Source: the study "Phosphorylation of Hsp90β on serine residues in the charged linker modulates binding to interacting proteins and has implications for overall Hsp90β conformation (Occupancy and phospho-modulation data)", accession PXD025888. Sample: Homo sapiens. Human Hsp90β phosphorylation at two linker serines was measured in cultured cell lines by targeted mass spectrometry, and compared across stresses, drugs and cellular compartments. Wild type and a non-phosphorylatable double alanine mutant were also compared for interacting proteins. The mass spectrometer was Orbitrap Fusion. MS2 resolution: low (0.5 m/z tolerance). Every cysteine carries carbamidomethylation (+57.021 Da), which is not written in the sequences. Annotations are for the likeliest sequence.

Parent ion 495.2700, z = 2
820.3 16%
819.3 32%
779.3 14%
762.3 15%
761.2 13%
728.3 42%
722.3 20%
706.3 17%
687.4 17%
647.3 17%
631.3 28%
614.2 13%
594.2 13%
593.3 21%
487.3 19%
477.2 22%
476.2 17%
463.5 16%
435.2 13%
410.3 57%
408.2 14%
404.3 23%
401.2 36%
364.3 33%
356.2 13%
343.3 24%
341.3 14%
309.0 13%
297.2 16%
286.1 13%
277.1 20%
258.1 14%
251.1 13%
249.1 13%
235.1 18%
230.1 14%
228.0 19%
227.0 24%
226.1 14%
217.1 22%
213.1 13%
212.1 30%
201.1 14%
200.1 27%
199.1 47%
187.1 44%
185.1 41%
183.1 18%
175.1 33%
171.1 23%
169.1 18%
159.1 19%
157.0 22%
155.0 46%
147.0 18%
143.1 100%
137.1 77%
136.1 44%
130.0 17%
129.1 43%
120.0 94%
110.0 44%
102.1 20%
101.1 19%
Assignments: a2 = 143.1, y1-H2O = 137.1, y7^2+ = 410.3, y1 = 155.0, imm(H) = 110.0, y7 = 819.3, y2 = 212.1, y3 = 343.3, b2 = 171.1, y5 = 593.3, y6 = 722.3, b6 = 647.3, y5^2+ = 297.2, y7 M+1 = 820.3
What it could be:
- GIPEHLMGK(+8): 99%
Modified residues: a heavy SILAC label on K9
Formula: C37[13C]6H72N10[15N]2O12S
Calculated monoisotopic mass: 988.5255 Da
Share of listed intensity explained: 31%
Backbone bonds with an ion: 6 of 8
Protein match: Lysine-specific demethylase 3B (KDM3B, Q7LBC6)
Protein positions: 836-844
Observed mass: 988.525 Da
Order not fixed by the main ion series: G1-I2, H5-L6